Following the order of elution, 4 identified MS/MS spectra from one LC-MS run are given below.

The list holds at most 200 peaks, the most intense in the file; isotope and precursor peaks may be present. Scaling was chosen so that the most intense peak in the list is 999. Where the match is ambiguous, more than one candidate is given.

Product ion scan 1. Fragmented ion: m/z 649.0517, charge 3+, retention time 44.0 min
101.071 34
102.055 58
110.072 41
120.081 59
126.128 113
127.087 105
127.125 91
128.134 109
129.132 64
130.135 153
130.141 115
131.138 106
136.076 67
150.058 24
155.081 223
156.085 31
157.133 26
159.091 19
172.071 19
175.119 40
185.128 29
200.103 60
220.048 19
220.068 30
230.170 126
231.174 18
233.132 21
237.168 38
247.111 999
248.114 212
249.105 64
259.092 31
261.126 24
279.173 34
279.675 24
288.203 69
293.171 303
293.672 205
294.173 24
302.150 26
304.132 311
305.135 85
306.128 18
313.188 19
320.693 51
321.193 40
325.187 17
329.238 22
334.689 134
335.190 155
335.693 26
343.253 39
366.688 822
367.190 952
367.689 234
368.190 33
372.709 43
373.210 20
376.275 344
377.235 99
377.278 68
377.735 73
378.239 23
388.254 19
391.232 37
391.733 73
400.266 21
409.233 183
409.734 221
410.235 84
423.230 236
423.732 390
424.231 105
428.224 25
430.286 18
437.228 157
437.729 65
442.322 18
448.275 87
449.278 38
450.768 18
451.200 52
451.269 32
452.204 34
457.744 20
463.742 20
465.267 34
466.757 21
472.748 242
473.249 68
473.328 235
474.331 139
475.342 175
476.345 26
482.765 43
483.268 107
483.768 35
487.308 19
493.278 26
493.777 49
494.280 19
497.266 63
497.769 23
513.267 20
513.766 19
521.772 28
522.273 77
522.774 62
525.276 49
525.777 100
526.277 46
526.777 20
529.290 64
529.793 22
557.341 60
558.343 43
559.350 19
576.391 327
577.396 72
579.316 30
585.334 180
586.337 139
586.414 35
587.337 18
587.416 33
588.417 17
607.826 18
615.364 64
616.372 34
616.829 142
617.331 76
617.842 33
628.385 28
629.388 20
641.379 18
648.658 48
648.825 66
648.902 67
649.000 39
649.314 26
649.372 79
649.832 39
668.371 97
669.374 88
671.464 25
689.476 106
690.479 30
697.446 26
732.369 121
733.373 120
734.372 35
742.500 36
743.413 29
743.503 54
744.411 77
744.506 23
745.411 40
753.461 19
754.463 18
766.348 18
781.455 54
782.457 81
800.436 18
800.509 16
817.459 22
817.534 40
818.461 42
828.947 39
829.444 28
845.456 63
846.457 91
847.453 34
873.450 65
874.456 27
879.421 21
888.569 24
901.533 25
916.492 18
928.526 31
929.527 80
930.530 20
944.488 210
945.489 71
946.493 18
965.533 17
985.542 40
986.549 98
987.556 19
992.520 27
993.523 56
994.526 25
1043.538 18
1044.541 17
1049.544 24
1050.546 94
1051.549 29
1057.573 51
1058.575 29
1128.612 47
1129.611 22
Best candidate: [TMT6plex]-ISGQEEALAQLTVK[TMT6plex]
P(correct): 90%
Runners-up: -
Fragment matches: 101.071 [Imm-Q] | 102.055 [Imm-E] | 126.128 [reporter] | 127.125 [reporter] | 128.134 [reporter] | 129.132 [reporter] | 130.135 [reporter] | 130.141 [reporter] | 131.138 [reporter] | 230.170 [cleaved tag] | 231.174 [cleaved tag isotope] | 343.253 [b1] | 376.275 [y1] | 377.278 [y1 isotope] | 400.266 [y5-H2O^2+] | 430.286 [b2] | 475.342 [y2] | 476.345 [y2 isotope] | 487.308 [b3] | 576.391 [y3] | 577.396 [y3 isotope] | 615.364 [b4] | 616.372 [b4 isotope] | 671.464 [y4-H2O] | 689.476 [y4] | 690.479 [y4 isotope] | 744.411 [b5] | 745.411 [b5 isotope] | 800.509 [y5-NH3] | 817.534 [y5] | 845.456 [a6] | 873.450 [b6] | 874.456 [b6 isotope] | 888.569 [y6] | 916.492 [a7] | 944.488 [b7] | 945.489 [b7 isotope] | 946.493 [b7 2nd isotope] | 1057.573 [b8] | 1058.575 [b8 isotope] | 1128.612 [b9] | 1129.611 [b9 isotope]

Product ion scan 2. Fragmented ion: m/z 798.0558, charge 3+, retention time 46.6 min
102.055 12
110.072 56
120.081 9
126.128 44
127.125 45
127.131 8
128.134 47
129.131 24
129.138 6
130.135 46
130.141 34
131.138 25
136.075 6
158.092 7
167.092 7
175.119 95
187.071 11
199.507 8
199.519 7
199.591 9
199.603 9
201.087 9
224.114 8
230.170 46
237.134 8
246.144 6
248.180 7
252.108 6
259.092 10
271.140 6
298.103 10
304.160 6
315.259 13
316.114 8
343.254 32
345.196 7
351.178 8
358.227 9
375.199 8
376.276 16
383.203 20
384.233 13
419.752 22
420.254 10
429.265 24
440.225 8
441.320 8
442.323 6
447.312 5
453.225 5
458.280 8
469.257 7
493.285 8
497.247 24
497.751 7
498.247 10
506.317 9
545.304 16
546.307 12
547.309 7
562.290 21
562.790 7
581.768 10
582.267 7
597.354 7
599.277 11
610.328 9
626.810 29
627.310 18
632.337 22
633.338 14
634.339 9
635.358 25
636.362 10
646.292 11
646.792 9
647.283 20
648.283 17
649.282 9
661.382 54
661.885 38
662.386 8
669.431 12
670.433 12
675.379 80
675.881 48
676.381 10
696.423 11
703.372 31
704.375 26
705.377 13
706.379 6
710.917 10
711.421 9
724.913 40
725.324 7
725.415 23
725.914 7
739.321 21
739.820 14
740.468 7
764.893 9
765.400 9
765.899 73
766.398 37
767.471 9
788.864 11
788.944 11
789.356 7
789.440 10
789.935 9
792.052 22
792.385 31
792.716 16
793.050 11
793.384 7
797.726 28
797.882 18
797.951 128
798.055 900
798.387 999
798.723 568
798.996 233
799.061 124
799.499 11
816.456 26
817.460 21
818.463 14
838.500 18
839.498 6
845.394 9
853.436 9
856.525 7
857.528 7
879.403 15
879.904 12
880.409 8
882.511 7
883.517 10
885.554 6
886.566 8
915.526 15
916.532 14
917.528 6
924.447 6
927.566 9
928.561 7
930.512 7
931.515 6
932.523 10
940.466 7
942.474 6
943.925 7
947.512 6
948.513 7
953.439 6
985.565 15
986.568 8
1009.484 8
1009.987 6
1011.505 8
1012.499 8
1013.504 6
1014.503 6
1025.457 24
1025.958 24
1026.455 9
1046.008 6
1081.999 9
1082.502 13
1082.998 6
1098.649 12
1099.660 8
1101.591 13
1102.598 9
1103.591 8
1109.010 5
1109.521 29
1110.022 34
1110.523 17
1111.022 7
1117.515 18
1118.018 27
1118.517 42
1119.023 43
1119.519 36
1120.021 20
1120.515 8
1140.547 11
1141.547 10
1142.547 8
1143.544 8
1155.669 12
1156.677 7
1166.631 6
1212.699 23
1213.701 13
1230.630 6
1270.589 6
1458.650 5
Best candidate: [TMT6plex]-LYEMSSAEEGEVLASGLAER, carrying a sodium ion in place of a proton (+21.982 Da) at an undetermined site
P(correct): 90%
Runners-up: -
Fragment matches: 102.055 [Imm-E] | 126.128 [reporter] | 127.125 [reporter] | 127.131 [reporter] | 128.134 [reporter] | 129.131 [reporter] | 129.138 [reporter] | 130.135 [reporter] | 130.141 [reporter] | 131.138 [reporter] | 136.075 [Imm-Y] | 158.092 [y1-NH3] | 175.119 [y1] | 230.170 [cleaved tag] | 304.160 [y2] | 315.259 [a1] | 343.254 [b1] | 375.199 [y3] | 506.317 [b2] | 545.304 [y5] | 626.810 [y12^2+] | 627.310 [y12^2+ isotope] | 632.337 [y6] | 633.338 [y6 isotope] | 634.339 [y6 2nd isotope] | 635.358 [b3] | 636.362 [b3 isotope] | 703.372 [y7] | 704.375 [y7 isotope] | 705.377 [y7 2nd isotope] | 706.379 [y7 3rd isotope] | 792.052 [p-H2O^3+] | 792.385 [p-H2O^3+ isotope] | 792.716 [p-H2O^3+ 2nd isotope] | 793.050 [p-H2O^3+ 3rd isotope] | 798.055 [p^3+] | 798.387 [p^3+ isotope] | 798.723 [p^3+ 2nd isotope] | 799.061 [p^3+ 3rd isotope] | 816.456 [y8] | 817.460 [y8 isotope] | 818.463 [y8 2nd isotope] | 853.436 [b5] | 879.403 [y17^2+] | 879.904 [y17^2+ isotope] | 880.409 [y17^2+ 2nd isotope] | 915.526 [y9] | 916.532 [y9 isotope] | 917.528 [y9 2nd isotope] | 940.466 [b6] | 943.925 [y18^2+] | 1011.505 [b7] | 1025.457 [y19^2+] | 1025.958 [y19^2+ isotope] | 1026.455 [y19^2+ 2nd isotope] | 1101.591 [y11] | 1102.598 [y11 isotope] | 1140.547 [b8] | 1141.547 [b8 isotope] | 1142.547 [b8 2nd isotope] | 1143.544 [b8 3rd isotope]

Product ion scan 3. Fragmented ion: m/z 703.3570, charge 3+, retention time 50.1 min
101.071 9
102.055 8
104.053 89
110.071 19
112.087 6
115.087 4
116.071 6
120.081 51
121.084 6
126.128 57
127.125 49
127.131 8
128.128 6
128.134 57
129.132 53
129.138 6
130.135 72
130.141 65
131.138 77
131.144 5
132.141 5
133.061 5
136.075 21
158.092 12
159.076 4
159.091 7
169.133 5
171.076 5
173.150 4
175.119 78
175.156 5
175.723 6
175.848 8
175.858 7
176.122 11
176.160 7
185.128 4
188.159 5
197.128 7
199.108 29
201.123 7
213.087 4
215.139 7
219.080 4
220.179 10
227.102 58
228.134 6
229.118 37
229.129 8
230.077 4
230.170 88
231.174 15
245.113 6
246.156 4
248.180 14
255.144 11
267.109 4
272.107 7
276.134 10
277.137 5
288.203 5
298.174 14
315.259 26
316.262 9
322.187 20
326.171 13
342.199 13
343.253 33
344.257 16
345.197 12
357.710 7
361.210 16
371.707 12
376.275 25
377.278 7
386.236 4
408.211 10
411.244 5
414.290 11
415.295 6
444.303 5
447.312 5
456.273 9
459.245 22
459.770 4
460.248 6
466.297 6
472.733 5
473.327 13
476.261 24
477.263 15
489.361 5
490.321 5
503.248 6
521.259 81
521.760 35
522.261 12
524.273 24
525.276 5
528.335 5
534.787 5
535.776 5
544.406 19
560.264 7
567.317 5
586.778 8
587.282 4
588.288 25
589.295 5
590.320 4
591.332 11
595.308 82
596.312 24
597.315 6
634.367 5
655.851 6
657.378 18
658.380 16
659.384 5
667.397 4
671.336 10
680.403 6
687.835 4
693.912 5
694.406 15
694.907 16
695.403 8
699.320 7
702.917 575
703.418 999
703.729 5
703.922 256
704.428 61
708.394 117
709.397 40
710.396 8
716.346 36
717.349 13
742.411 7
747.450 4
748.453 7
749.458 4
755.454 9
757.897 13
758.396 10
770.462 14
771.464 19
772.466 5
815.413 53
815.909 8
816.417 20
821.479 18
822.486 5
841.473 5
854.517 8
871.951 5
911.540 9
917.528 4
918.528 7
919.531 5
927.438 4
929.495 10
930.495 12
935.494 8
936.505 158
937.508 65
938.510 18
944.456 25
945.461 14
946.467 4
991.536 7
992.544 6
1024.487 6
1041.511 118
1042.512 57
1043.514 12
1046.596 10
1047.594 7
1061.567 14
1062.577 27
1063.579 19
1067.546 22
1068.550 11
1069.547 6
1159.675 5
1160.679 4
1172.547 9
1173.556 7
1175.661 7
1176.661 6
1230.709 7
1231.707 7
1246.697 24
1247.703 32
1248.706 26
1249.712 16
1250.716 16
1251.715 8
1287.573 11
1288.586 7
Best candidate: [TMT6plex]-MYALLDMPEVQEHFR
P(correct): 99%
Runners-up: -
Fragment matches: 101.071 [Imm-Q] | 102.055 [Imm-E] | 104.053 [Imm-M] | 110.071 [Imm-H] | 112.087 [Imm-R-NH3] | 120.081 [Imm-F] | 121.084 [Imm-F isotope] | 126.128 [reporter] | 127.125 [reporter] | 127.131 [reporter] | 128.128 [reporter] | 128.134 [reporter] | 129.132 [reporter] | 129.138 [reporter] | 130.135 [reporter] | 130.141 [reporter] | 131.138 [reporter] | 131.144 [reporter] | 132.141 [reporter isotope] | 136.075 [Imm-Y] | 158.092 [y1-NH3] | 175.119 [y1] | 185.128 [int. AL] | 199.108 [int. PE-CO] | 201.123 [int. LD-CO] | 227.102 [int. PE] | 228.134 [int. VQ] | 229.118 [int. LD] | 230.170 [cleaved tag] | 231.174 [cleaved tag isotope] | 267.109 [int. EH] | 322.187 [y2] | 326.171 [int. PEV] | 342.199 [int. LLD] | 361.210 [b1] | 408.211 [y6^2+] | 459.245 [y3] | 460.248 [y3 isotope] | 472.733 [y7^2+] | 521.259 [y8^2+] | 521.760 [y8^2+ isotope] | 522.261 [y8^2+ 2nd isotope] | 524.273 [b2] | 525.276 [b2 isotope] | 567.317 [a3] | 586.778 [y9^2+] | 587.282 [y9^2+ isotope] | 588.288 [y4] | 589.295 [y4 isotope] | 595.308 [b3] | 596.312 [b3 isotope] | 597.315 [b3 2nd isotope] | 680.403 [a4] | 699.320 [y5-NH3] | 708.394 [b4] | 709.397 [b4 isotope] | 710.396 [b4 2nd isotope] | 716.346 [y5] | 717.349 [y5 isotope] | 815.413 [y6] | 816.417 [y6 isotope] | 821.479 [b5] | 822.486 [b5 isotope] | 927.438 [y7-NH3] | 936.505 [b6] | 937.508 [b6 isotope] | 938.510 [b6 2nd isotope] | 944.456 [y7] | 945.461 [y7 isotope] | 946.467 [y7 2nd isotope] | 1024.487 [y8-NH3] | 1041.511 [y8] | 1042.512 [y8 isotope] | 1043.514 [y8 2nd isotope] | 1067.546 [b7] | 1068.550 [b7 isotope] | 1069.547 [b7 2nd isotope] | 1172.547 [y9] | 1173.556 [y9 isotope] | 1287.573 [y10] | 1288.586 [y10 isotope]

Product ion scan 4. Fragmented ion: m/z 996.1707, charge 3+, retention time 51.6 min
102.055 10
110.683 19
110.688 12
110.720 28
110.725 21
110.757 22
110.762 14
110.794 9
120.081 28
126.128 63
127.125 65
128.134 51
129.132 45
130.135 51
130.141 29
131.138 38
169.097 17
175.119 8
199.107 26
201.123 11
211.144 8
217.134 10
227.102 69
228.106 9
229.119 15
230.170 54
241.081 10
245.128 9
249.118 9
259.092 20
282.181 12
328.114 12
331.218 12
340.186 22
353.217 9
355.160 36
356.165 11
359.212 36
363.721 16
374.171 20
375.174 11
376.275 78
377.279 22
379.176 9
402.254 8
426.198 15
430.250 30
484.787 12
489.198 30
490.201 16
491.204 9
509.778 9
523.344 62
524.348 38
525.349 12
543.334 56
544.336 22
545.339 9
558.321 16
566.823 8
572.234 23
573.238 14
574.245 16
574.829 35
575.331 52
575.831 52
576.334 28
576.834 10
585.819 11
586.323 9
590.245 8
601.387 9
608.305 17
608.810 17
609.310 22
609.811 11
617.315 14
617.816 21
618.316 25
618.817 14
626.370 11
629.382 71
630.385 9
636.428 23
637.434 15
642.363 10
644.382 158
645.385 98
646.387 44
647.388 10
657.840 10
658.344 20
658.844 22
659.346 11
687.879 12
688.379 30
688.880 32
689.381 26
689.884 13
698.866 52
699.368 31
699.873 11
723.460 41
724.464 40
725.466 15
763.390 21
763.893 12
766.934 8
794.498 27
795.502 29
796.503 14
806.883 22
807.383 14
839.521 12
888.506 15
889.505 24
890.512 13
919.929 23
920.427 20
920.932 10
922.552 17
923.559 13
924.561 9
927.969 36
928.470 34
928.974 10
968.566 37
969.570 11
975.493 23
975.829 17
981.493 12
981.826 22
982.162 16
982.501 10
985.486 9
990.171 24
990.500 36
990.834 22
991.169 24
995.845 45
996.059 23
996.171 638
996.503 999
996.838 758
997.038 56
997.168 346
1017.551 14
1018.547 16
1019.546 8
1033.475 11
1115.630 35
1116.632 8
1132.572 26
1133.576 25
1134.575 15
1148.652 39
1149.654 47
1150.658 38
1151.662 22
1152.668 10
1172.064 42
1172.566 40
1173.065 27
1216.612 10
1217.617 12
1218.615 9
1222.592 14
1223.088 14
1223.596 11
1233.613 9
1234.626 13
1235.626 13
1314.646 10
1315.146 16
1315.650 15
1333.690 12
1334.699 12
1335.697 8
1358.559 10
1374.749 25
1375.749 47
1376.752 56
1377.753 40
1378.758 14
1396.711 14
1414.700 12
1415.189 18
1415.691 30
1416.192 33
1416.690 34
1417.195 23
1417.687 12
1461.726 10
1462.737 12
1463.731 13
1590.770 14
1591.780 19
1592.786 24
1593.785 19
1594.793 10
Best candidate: [TMT6plex]-EALTPFEDTVEEPEPEQASLFK[TMT6plex] + a sodium ion in place of a proton (+21.982 Da) (site open)
P(correct): 90%
Runners-up: -
Fragment matches: 102.055 [Imm-E] | 120.081 [Imm-F] | 126.128 [reporter] | 127.125 [reporter] | 128.134 [reporter] | 129.132 [reporter] | 130.135 [reporter] | 130.141 [reporter] | 131.138 [reporter] | 230.170 [cleaved tag] | 331.218 [a1] | 355.160 [int. PEQ] | 356.165 [int. PEQ isotope] | 359.212 [b1] | 374.171 [int. PFE] | 375.174 [int. PFE isotope] | 376.275 [y1] | 377.279 [y1 isotope] | 402.254 [a2] | 426.198 [int. PEQA] | 430.250 [b2] | 489.198 [int. PFED] | 490.201 [int. PFED isotope] | 491.204 [int. PFED 2nd isotope] | 523.344 [y2] | 524.348 [y2 isotope] | 525.349 [y2 2nd isotope] | 543.334 [b3] | 544.336 [b3 isotope] | 545.339 [b3 2nd isotope] | 574.829 [y8^2+] | 590.245 [int. PFEDT] | 626.370 [b4-H2O] | 636.428 [y3] | 637.434 [y3 isotope] | 644.382 [b4] | 645.385 [b4 isotope] | 646.387 [b4 2nd isotope] | 647.388 [b4 3rd isotope] | 698.866 [y10^2+] | 699.368 [y10^2+ isotope] | 699.873 [y10^2+ 2nd isotope] | 723.460 [y4] | 763.390 [y11^2+] | 763.893 [y11^2+ isotope] | 794.498 [y5] | 888.506 [b6] | 922.552 [y6] | 923.559 [y6 isotope] | 924.561 [y6 2nd isotope] | 927.969 [y14^2+] | 928.470 [y14^2+ isotope] | 928.974 [y14^2+ 2nd isotope] | 985.486 [y15^2+] | 990.171 [p-H2O^3+] | 990.500 [p-H2O^3+ isotope] | 990.834 [p-H2O^3+ 2nd isotope] | 991.169 [p-H2O^3+ 3rd isotope] | 996.171 [p^3+] | 996.503 [p^3+ isotope] | 996.838 [p^3+ 2nd isotope] | 997.168 [p^3+ 3rd isotope] | 1017.551 [b7] | 1018.547 [b7 isotope] | 1019.546 [b7 2nd isotope] | 1132.572 [b8] | 1133.576 [b8 isotope] | 1134.575 [b8 2nd isotope] | 1148.652 [y8] | 1149.654 [y8 isotope] | 1150.658 [y8 2nd isotope] | 1151.662 [y8 3rd isotope] | 1172.064 [y18^2+] | 1172.566 [y18^2+ isotope] | 1173.065 [y18^2+ 2nd isotope] | 1222.592 [y19^2+] | 1223.088 [y19^2+ isotope] | 1223.596 [y19^2+ 2nd isotope] | 1233.613 [b9] | 1234.626 [b9 isotope] | 1235.626 [b9 2nd isotope] | 1314.646 [y21^2+] | 1315.146 [y21^2+ isotope] | 1315.650 [y21^2+ 2nd isotope] | 1461.726 [b11] | 1462.737 [b11 isotope] | 1463.731 [b11 2nd isotope] | 1590.770 [b12] | 1591.780 [b12 isotope] | 1592.786 [b12 2nd isotope] | 1593.785 [b12 3rd isotope]

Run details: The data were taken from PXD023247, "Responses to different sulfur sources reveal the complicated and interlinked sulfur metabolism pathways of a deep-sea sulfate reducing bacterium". The biological material was derived from Oceanidesulfovibrio marinus. The sample: run type: fraction series; strain: CS1; material: cells. The proteins underwent trypsin digestion. Spectra were acquired by HCD fragmentation; the instrument was Q Exactive Plus.